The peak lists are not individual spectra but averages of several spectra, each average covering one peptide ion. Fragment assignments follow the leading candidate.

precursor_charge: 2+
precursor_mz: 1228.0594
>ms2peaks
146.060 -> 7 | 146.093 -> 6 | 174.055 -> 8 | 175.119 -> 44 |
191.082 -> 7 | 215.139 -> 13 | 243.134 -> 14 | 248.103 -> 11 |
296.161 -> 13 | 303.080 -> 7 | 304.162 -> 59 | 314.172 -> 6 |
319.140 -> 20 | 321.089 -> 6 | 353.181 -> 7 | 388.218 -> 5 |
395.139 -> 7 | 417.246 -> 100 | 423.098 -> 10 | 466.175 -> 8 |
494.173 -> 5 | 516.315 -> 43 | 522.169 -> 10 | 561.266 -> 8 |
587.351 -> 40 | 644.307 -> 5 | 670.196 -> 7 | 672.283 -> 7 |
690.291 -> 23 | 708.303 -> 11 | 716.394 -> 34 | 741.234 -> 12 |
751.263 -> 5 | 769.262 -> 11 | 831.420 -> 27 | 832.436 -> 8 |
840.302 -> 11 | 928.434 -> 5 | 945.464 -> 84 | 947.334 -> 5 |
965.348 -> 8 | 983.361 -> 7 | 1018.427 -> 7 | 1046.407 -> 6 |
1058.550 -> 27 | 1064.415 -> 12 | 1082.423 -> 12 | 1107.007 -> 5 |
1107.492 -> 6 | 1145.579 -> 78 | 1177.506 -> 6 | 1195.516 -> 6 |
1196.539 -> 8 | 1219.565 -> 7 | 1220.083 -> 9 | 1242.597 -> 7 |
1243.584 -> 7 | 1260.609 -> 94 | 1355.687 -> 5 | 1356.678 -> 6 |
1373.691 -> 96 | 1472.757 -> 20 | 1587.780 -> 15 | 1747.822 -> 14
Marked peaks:
- 175.119: y1
- 215.139: a2
- 243.134: b2
- 248.103: GW[Trp->Kynurenin] internal
- 296.161: b3-H2O
- 304.162: y2
- 314.172: b3
- 319.140: AGW[Trp->Kynurenin] internal
- 353.181: b4-H2O
- 395.139: GW[Trp->Kynurenin]M[Oxidation] internal
- 417.246: y3
- 423.098: M[Oxidation]C[Carbamidomethyl]D internal
- 466.175: AGW[Trp->Kynurenin]M[Oxidation] internal
- 516.315: y4
- 522.169: M[Oxidation]C[Carbamidomethyl]DV internal
- 561.266: b5
- 587.351: y5
- 644.307: b6-CH4SO
- 690.291: b6-H2O
- 708.303: b6
- 716.394: y6
- 831.420: y7
- 832.436: y7 M+1
- 928.434: y8-NH3
- 945.464: y8
- 965.348: b8-H2O
- 983.361: b8
- 1018.427: b9-CH4SO
- 1058.550: y9
- 1064.415: b9-H2O
- 1082.423: b9
- 1107.007: y19++
- 1107.492: y19++ M+1
- 1145.579: y10
- 1177.506: b10-H2O
- 1195.516: b10
- 1196.539: b10 M+1
- 1242.597: y11-H2O
- 1243.584: y11-NH3
- 1260.609: y11
- 1355.687: y12-H2O
- 1356.678: y12-H2O M+1
- 1373.691: y12
- 1472.757: y13
- 1587.780: y14
- 1747.822: y15
Plausible peptides:
- ELAGW[Trp->Kynurenin]M[Oxidation]C[Carbamidomethyl]DVLDSINDEAVIER (99%)
Theoretical neutral mass: 2454.1043 Da; Matched intensity: 89%; Cleavages seen: 18 of 20; From protein: Serine hydroxymethyltransferase (glyA, P0A825)

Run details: Material from Escherichia coli was analysed. Method used for fragmentation: HCD.